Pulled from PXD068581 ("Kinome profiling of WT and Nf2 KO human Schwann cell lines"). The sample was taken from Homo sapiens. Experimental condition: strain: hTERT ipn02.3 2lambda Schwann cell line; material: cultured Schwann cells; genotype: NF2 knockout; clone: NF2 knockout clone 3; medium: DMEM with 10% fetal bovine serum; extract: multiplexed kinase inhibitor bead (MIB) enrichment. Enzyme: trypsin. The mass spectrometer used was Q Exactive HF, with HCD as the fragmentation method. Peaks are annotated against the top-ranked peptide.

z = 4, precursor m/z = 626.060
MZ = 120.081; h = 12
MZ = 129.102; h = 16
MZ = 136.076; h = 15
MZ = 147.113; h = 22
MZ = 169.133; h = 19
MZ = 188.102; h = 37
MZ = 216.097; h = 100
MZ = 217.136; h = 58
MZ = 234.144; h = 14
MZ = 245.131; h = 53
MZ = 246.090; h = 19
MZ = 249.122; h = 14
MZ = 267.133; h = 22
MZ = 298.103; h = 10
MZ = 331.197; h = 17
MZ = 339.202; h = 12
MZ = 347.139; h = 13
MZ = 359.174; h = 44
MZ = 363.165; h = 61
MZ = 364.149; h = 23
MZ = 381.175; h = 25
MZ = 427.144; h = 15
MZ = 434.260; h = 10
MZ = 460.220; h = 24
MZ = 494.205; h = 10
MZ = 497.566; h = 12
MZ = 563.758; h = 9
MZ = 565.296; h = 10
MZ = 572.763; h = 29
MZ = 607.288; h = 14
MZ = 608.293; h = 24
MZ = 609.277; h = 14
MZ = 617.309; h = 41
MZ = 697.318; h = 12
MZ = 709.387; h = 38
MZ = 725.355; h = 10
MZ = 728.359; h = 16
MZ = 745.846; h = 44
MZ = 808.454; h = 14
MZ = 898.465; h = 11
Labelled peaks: 147.113 is y1 +K; 234.144 is y2 +S; 331.197 is y3 +P; 725.355 is y6 +HQE; 697.318 is y12 2+; 745.846 is y13 2+ +P; 497.566 is y13 3+; 339.202 is b3 +PLQ; 565.296 is b5 +PE; 728.359 is b6 +Y; 898.465 is b8 +VA; 129.102 is y1-H2O; 136.076 is Imm-Y
Possible sequences:
1. PLQPEYVALPSEESHVHQEPSK, 90%
Modifications: none | Calculated mass: 2500.2234 Da | Share of listed intensity explained: 22% | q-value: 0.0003 | Protein: Serine/threonine-protein kinase D3 (PRKD3, O94806) | Organism: Homo sapiens | Precursor neutral mass: 2500.211 Da